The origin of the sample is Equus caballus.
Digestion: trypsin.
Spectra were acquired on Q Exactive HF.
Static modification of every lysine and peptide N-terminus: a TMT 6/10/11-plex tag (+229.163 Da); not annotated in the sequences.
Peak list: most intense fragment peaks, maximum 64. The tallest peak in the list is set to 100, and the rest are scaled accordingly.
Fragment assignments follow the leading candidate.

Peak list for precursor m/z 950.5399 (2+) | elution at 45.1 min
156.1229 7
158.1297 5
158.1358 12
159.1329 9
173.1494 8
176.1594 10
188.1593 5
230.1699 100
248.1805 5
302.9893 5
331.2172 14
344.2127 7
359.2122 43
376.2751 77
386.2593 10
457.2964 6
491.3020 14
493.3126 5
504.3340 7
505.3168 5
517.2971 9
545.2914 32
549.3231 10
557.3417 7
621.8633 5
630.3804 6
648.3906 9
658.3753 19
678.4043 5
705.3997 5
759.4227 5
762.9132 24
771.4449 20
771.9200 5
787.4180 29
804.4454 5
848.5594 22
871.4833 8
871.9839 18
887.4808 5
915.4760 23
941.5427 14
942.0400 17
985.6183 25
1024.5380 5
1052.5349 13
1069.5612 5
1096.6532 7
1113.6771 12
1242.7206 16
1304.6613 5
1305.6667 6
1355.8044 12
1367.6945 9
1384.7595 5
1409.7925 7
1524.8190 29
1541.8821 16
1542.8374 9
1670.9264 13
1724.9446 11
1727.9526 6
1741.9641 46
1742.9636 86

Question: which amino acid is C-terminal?
Lysine [K].

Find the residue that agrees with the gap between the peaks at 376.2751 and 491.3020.
They sit 115.0269 apart, and that matches aspartate (D) (residue mass 115.0269).

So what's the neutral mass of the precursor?
A neutral mass of 1899.065 Da follows from (m/z − 1.00728) × 2.

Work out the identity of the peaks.
230.17: tag ion | 331.22: a1 | 359.21: b1 | 376.28: y1 | 491.30: y2 | 493.31: y4 2+ | 517.30: a2 | 545.29: b2 | 557.34: y5 2+ | 621.86: y6 2+ | 630.38: a3 | 658.38: b3 | 678.40: y7 2+ | 705.40: b7 2+ | 759.42: a4 | 762.91: b8 2+ | 771.44: y8 2+ | 787.42: b4 | 848.56: y3 | 887.48: a5 | 915.48: b5 | 941.54: parent-H2O 2+ | 942.04: parent-NH3 2+ | 985.62: y4 | 1024.54: a6 | 1052.53: b6 | 1096.65: y5-NH3 | 1113.68: y5 | 1242.72: y6 | 1355.80: y7 | 1409.79: b7 | 1524.82: b8 | 1541.88: y8

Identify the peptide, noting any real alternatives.
EWLEQHKDK
Conf.: 0.99

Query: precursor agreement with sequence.
Calculated m/z 950.5484 implies an error of -9.0 ppm.